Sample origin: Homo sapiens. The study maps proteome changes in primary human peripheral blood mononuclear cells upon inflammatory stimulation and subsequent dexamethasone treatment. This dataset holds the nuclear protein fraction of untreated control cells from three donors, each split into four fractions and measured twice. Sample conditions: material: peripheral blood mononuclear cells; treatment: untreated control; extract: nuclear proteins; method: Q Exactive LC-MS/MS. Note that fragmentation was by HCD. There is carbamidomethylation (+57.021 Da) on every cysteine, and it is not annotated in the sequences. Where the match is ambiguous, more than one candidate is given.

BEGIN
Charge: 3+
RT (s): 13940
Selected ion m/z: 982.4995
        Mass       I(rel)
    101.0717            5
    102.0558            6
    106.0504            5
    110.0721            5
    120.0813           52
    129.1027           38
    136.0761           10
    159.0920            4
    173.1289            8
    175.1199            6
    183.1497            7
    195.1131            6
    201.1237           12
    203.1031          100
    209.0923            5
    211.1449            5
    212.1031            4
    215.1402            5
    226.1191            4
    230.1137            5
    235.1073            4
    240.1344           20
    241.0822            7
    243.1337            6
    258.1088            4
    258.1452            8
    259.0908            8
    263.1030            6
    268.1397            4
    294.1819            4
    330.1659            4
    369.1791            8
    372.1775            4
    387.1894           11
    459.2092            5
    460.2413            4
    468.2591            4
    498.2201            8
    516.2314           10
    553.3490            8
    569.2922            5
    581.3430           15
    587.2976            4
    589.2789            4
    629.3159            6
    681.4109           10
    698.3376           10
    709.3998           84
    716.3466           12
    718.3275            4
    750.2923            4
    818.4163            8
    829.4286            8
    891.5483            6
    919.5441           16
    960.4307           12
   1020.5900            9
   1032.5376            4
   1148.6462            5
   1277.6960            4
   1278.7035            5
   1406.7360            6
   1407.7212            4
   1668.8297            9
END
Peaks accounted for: y1 = 106.0504, y2 = 203.1031, y4 = 460.2413, y5 = 589.2789, y6 = 718.3275, b2 = 268.1397, b4 = 468.2591, b5 = 581.3430, b6 = 709.3998, b8 = 919.5441, b9 = 1020.5900, b10 = 1148.6462, b11 = 1277.6960, b12 = 1406.7360, b14 = 1668.8297, b4-NH3++ = 226.1191, a5 = 553.3490, a6 = 681.4109, a8 = 891.5483, LS-CO internal = 173.1289, PL-CO internal = 183.1497, LS internal = 201.1237, PL internal = 211.1449, TQ-H2O internal = 212.1031, LT internal = 215.1402, TQ internal = 230.1137, FD-CO internal = 235.1073, EK-H2O internal = 240.1344, LE internal = 243.1337, QE internal = 258.1088, EK internal = 258.1452, FD internal = 263.1030, SLE internal = 330.1659, EEK-H2O internal = 369.1791, LEE internal = 372.1775, EEK internal = 387.1894, SLEE internal = 459.2092, EEKE internal = 516.2314, PLTQE internal = 569.2922, PLTQEE internal = 698.3376, imm(Q) = 101.0717, imm(E) = 102.0558, imm(F) = 120.0813, b11 13C = 1278.7035
Match: [-17.0265]-QRLSIQPLTQEEFDFVLSLEEKEPS - 99%
Modifications: cyclisation to pyroglutamate on the N-terminus
Elemental formula: C132H205N31O45
Theoretical neutral mass: 2944.4706 Da
Precursor error: +2.1 ppm
Cleavages seen: 15 of 24
Source protein: Thymocyte nuclear protein 1 (THYN1, Q9P016)
Neutral mass: 2944.477 Da